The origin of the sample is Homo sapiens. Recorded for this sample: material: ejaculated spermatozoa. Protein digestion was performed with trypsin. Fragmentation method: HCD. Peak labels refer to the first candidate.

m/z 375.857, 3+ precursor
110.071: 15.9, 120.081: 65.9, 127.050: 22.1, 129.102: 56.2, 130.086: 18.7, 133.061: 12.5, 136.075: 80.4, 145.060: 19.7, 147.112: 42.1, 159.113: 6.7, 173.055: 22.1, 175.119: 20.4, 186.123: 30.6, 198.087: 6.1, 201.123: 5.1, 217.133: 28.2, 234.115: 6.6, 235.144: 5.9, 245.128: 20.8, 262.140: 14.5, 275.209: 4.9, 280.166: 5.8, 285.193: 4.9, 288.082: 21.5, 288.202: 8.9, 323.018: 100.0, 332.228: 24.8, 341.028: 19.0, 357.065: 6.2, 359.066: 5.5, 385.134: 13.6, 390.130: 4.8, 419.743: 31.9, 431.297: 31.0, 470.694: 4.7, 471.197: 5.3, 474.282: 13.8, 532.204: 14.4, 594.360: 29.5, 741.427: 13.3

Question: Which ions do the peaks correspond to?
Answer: 147.112 (y1 +K) | 275.209 (y2 +K) | 332.228 (y3 +G) | 431.297 (y4 +V) | 594.360 (y5 +Y) | 741.427 (y6 +F) | 419.743 (y7^2 +P) | 280.166 (y7^3) | 173.055 (b2 +N(+0.98)G) | 288.082 (b3 +D) | 385.134 (b4 +P) | 532.204 (b5 +F) | 129.102 (y1-H2O) | 130.086 (y1-NH3) | 145.060 (a2) | 186.123 (internal GK) | 217.133 (internal PF-CO) | 245.128 (internal PF) | 285.193 (internal VGK) | 120.081 (Imm-F) | 136.075 (Imm-Y)

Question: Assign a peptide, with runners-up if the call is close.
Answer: N(+0.98)GDPFYVGKK
How sure: confident